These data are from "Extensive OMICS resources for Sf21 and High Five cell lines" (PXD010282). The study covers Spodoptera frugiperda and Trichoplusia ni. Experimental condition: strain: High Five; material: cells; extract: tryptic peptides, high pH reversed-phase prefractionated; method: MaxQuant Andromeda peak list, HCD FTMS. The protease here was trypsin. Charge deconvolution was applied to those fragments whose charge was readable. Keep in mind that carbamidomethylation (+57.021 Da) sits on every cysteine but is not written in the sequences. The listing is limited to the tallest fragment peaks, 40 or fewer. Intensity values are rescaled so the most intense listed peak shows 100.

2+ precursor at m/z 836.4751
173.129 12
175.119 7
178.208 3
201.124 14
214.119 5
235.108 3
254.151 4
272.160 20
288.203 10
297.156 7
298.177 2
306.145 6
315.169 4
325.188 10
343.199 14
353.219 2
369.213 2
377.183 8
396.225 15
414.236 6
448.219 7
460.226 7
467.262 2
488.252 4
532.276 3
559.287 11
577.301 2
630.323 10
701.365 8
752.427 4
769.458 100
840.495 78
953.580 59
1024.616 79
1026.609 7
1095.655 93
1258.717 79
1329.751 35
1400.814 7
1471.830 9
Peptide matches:
- TVAAAYAALAPALAELR | almost certain
Modified residues: none; Molecular formula: C76H126N20O22; Precursor error: +0.1 ppm; Matched intensity: 93%; Backbone bonds with an ion: 11 of 16; From protein: Glycogen debranching enzyme (LOC113495376, A0A7E5VNL0); Organism: Trichoplusia ni; Observed mass: 1670.936 Da
Peak assignments: 173.129 is a2 | 175.119 is y1 | 201.124 is b2 | 214.119 is internal AAA | 235.108 is internal AY | 254.151 is b3-H2O | 272.160 is b3 | 288.203 is y2 | 306.145 is internal AAY | 325.188 is b4-H2O | 343.199 is b4 | 353.219 is internal ALAP | 377.183 is internal AAAY | 396.225 is b5-H2O | 414.236 is b5 | 559.287 is b6-H2O | 577.301 is b6 | 630.323 is b7-H2O | 701.365 is b8-H2O | 752.427 is y7-NH3 | 769.458 is y7 | 840.495 is y8 | 953.580 is y9 | 1024.616 is y10 | 1095.655 is y11 | 1258.717 is y12 | 1329.751 is y13 | 1471.830 is y15